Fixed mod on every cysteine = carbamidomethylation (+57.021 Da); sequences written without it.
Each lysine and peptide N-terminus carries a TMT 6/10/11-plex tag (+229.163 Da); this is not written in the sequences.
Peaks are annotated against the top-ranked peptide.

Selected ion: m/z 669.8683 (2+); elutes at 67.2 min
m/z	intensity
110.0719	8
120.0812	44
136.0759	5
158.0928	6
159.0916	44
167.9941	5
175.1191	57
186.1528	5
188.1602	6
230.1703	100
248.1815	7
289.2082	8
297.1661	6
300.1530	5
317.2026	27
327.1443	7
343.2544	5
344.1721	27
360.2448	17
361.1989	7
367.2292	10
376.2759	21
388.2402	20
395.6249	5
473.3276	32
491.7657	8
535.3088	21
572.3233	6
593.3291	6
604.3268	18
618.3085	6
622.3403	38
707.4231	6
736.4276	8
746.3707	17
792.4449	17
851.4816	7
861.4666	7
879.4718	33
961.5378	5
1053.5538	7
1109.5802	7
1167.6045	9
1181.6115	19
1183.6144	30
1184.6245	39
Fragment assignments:
175.1191 y1 +R
361.1989 y2 +W
604.3268 y5 +GSV
317.2026 b1 +S
388.2402 b2 +A
535.3088 b3 +F
622.3403 b4 +S
792.4449 b6 +LG
879.4718 b7 +S
158.0928 y1-NH3
344.1721 y2-NH3
861.4666 b7-H2O
289.2082 a1
360.2448 a2
851.4816 a7
120.0812 F immonium
159.0916 W immonium
230.1703 cleaved tag
Top candidate: SAFSLGSVWR
Confidence: 99%
Chemical formula: C59[13C]4H96N15[15N]O16
Theoretical neutral mass: 1337.7295 Da
Error: -5.5 ppm
Share of listed intensity explained: 62%
Bond coverage: 9 of 9
From protein: Retinal dehydrogenase 2 (aldh1a2, Q90XS8)
Taxon: Danio rerio
Observed mass: 1337.722 Da
Residues the ladder does not order: none

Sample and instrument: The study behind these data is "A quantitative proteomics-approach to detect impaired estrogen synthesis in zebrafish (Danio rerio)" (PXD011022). The sample under study is from Danio rerio. Sample conditions: material: testis; time: 21 days exposure. The proteins were cleaved with trypsin. The instrument in this experiment was Q Exactive.